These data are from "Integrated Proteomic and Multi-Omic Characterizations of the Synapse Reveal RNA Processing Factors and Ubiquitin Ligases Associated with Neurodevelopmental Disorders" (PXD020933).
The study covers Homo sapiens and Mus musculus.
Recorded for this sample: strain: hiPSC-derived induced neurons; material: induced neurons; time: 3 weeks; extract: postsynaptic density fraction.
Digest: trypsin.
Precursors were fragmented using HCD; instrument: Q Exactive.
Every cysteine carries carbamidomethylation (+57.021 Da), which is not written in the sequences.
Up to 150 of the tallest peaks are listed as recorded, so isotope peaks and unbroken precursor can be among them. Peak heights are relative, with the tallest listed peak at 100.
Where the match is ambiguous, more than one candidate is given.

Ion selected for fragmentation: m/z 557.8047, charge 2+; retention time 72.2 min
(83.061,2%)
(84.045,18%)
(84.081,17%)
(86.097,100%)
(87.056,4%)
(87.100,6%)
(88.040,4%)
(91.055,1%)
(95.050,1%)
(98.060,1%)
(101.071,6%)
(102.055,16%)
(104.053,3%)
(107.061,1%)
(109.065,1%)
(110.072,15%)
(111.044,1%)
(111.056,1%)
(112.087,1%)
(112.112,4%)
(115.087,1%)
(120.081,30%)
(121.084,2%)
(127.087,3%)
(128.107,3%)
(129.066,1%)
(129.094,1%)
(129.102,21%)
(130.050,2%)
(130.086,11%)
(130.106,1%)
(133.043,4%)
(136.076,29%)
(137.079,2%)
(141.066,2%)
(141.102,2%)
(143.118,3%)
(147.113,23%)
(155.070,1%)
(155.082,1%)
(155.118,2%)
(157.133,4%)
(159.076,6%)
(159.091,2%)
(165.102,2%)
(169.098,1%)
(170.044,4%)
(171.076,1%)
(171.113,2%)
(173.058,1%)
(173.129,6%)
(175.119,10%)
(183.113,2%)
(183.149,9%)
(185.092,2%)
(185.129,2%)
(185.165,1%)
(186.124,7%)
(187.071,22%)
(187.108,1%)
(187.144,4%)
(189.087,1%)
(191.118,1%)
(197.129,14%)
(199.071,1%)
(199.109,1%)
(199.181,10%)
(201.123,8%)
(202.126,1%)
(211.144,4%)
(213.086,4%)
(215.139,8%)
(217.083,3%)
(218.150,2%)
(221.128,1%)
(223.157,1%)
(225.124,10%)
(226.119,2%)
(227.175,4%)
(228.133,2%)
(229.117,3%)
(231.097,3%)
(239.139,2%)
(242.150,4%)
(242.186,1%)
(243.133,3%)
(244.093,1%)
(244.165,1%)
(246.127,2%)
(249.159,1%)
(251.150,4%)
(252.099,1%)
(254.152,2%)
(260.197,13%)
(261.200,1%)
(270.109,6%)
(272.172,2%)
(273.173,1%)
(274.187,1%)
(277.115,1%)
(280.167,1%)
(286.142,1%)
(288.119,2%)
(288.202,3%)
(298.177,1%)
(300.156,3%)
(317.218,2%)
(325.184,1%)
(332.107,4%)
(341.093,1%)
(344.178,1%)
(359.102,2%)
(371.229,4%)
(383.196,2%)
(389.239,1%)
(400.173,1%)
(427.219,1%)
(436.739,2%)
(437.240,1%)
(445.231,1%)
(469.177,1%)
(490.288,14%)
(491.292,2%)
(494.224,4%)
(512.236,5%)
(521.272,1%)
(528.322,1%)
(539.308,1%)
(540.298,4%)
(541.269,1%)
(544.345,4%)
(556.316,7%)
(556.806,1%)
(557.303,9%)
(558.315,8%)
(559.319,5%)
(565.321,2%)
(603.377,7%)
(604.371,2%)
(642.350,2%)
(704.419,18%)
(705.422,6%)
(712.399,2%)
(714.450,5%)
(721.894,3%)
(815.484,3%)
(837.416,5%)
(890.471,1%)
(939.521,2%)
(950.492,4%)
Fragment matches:
- y1, 147.113
- y2, 260.197
- y3, 389.239
- y4, 490.288
- y5, 603.377
- y6, 704.419
- b2, 225.124
- b5, 512.236
- y1-H2O, 129.102
- y1-NH3, 130.086
- y2-H2O, 242.186
- y3-H2O, 371.229
- y8-H2O^2, 436.739
- b5-H2O, 494.224
- b9-H2O, 950.492
- a1, 84.045
- a2, 197.129
- a3, 254.152
- internal GET-H2O, 270.109
- internal GET, 288.119
- internal LGE, 300.156
- internal ETLT, 445.231
- imm. K-NH3, 84.081
- imm. L/I, 86.097
- imm. Q, 101.071
- imm. E, 102.055
- imm. L/I M+1, 87.100
- y1-H2O M+1, 130.106
- y2 M+1, 261.200
- y8-H2O^2 M+1, 437.240
- y4 M+1, 491.292
- y6 M+1, 705.422
ID: [Gln->pyro-Glu]-QLGETLTELK
Assignment confidence: 99%
Modifications: cyclisation to pyroglutamate on the N-terminus
Chemical formula: C49H83N11O18
Precursor error: +2.8 ppm
Matched intensity: 46%
Cleavages seen: 7 of 9
Neutral mass: 1113.595 Da